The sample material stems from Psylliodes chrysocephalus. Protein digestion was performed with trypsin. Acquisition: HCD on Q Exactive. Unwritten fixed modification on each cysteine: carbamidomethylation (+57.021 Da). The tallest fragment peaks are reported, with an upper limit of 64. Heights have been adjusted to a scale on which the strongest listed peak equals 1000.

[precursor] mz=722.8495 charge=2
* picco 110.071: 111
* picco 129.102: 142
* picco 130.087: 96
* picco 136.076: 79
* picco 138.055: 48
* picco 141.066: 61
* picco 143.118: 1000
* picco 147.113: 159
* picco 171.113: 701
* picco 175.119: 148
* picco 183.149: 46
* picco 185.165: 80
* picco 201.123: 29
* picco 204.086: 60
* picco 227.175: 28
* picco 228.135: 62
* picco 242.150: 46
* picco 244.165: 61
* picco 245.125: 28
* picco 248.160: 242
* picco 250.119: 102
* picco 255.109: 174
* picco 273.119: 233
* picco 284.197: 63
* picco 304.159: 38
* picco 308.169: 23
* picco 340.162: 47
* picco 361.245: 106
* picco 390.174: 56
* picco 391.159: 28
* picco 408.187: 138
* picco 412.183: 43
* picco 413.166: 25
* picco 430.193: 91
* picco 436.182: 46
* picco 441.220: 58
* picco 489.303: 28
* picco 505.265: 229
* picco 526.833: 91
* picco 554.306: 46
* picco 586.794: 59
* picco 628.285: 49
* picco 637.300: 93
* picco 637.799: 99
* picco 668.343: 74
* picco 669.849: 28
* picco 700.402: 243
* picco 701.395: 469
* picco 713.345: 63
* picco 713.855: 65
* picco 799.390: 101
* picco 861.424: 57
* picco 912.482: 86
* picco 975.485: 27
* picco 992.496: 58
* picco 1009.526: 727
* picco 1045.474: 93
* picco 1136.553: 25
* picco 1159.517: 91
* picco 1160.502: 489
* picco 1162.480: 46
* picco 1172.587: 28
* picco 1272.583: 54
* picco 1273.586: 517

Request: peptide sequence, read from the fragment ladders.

The neutral mass calculated from the precursor m/z 722.8495 and charge 2+ is 1443.684 Da.

Beginning at water plus a proton (19.018), read the y ions from the C-terminus:
y1 175.119: +156.101 = R
y2 304.159: +129.040 = E
y3 441.220: +137.061 = H
y4 554.306: +113.086 = L/I
y5 668.343: +114.037 = N
y6 799.390: +131.047 = M
y7 912.482: +113.092 = L/I
y8 1009.526: +97.044 = P
y9 1172.587: +163.061 = Y
From the final y ion to the full peptide (MH+): 272.10 = a gap, left open

Starting from a proton (1.007), the b series reads from the N-terminus:
b ion 273.119: +272.112 = a gap, left open
b ion 436.182: +163.063 = Y

Reading, N- to C-terminus: <gap 272.112>YPLMNLHER (unresolved stretches are given as masses). Read L as L or I.

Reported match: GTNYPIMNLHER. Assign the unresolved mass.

- GTN: calculated 272.112, observed 272.112
Whole peptide: calculated 1443.693 Da, measured 1443.684.

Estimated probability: 90%
Explained peaks: 1009.526 is y8, 273.119 is b3, 505.265 is y8++, 255.109 is b3-H2O, 175.119 is y1, 408.187 is a4, 110.071 is imm H, 799.390 is y6, 912.482 is y7, 136.076 is imm Y, 668.343 is y5, 713.855 is precursor-H2O++, 141.066 is b2-H2O, 586.794 is y9++, 992.496 is y8-NH3, 441.220 is y3, 436.182 is b4, 554.306 is y4, 304.159 is y2, 245.125 is a3, 1172.587 is y9